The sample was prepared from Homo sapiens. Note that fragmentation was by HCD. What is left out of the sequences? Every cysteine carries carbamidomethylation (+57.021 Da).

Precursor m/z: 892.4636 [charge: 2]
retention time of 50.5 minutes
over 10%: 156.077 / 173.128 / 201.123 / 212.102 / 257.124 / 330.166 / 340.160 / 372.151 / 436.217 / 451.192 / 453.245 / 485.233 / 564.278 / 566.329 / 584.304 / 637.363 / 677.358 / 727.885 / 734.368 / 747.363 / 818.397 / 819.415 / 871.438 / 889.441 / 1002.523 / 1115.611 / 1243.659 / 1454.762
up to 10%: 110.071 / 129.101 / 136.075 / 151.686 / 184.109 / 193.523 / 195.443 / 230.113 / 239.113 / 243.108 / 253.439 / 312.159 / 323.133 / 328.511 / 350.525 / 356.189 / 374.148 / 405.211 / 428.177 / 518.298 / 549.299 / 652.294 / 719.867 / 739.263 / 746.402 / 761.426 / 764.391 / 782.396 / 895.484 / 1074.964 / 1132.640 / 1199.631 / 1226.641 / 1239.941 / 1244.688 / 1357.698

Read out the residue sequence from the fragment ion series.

Since the precursor at m/z 892.4636 has charge 2+, its neutral mass is 1782.913 Da.

y fragments, read from the C-terminus, starting with one water and one proton (19.018):
y1 156.077: +137.059 = H
y2 257.124: +101.047 = T
y3 372.151: +115.027 = D
y4 485.233: +113.082 = L/I
y5 584.304: +99.071 = V
y6 747.363: +163.059 = Y
y7 818.397: +71.034 = A
y8 889.441: +71.044 = A
y9 1002.523: +113.082 = L/I
y10 1115.611: +113.088 = L/I
y11 1243.659: +128.048 = Q
y12 1357.698: +114.039 = N
y13 1454.762: +97.064 = P
Interval from the last y ion to the full peptide (MH+): 329.16 = an open gap

b series read N-terminus first; origin at a proton (1.007):
b2 201.123: +200.116 = a gap that may be L/I + S, or T + V (this step gives no order)
b3 330.166: +129.043 = E
b ion 782.396: +452.230 = an open gap
b ion 895.484: +113.088 = L/I

What the steps support is <gap 200.116>EPNQLLAAYVLDTH; they leave the rest open. Mass does not tell L from I, so L stands for either.

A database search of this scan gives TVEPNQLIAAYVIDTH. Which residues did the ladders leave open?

200.116 Da is TV, whose residues add up to 200.116.
Peptide mass: 1782.915 Da (calculated).

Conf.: firm
Peaks accounted for:
y1	156.077
y2	257.124
y3	372.151
y4	485.233
y5	584.304
y6	747.363
y7	818.397
y8	889.441
y9	1002.523
y10	1115.611
y11	1243.659
y12	1357.698
y13	1454.762
y13++	727.885
b2	201.123
b3	330.166
b7	782.396
b8	895.484
y2-H2O	239.113
y8-H2O	871.438
y8-H2O++	436.217
y10-H2O++	549.299
y11-NH3	1226.641
b3-H2O	312.159
b6-NH3	652.294
b7-H2O	764.391
a2	173.128
int(PN-CO)	184.109
int(PN)	212.102
int(NQ)	243.108
int(PNQ)	340.160
int(NQL)	356.189
int(AAYV)	405.211
int(PNQL)	453.245
int(PNQLI)	566.329
int(PNQLIA)	637.363
Imm-H	110.071
Imm-Y	136.075